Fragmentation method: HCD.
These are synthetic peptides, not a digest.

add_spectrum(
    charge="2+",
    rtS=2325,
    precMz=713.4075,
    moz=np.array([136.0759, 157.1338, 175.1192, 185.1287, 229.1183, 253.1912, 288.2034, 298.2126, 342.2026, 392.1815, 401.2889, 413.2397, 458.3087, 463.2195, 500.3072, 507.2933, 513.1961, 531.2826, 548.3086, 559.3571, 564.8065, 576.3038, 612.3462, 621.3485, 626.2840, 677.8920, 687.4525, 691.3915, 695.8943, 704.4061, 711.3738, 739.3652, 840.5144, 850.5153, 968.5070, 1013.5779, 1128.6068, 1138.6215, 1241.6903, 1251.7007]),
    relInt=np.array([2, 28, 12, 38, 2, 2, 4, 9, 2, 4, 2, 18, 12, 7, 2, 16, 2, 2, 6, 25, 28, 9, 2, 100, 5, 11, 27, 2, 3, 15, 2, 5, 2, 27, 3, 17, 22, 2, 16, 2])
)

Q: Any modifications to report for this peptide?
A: None.

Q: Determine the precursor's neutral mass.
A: It comes to 1424.800 Da, via (m/z − 1.00728) × 2.

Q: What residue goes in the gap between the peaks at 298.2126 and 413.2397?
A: Subtraction gives 115.0271, which matches the residue mass of aspartate (D) (115.0269).

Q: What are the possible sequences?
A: {"AILDYYKTGIIR": "very strong"}

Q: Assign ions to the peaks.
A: 175.1192 = y1; 288.2034 = y2; 401.2889 = y3; 458.3087 = y4; 559.3571 = y5; 687.4525 = y6; 850.5153 = y7; 1013.5779 = y8; 507.2933 = y8++; 1128.6068 = y9; 564.8065 = y9++; 1241.6903 = y10; 621.3485 = y10++; 677.8920 = y11++; 185.1287 = b2; 298.2126 = b3; 413.2397 = b4; 576.3038 = b5; 739.3652 = b6; 968.5070 = b8; 1138.6215 = b10; 1251.7007 = b11; 612.3462 = y10-H2O++; 157.1338 = a2; 548.3086 = a5; 711.3738 = a6; 704.4061 = p-H2O++; 229.1183 = internal LD; 342.2026 = internal ILD; 392.1815 = internal LDY; 136.0759 = immonium Y

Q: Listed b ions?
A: b2, b3, b4, b5, b6, b8, b10 and b11.

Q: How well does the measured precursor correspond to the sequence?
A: Against the calculated m/z of 713.4087, the error is -1.6 ppm.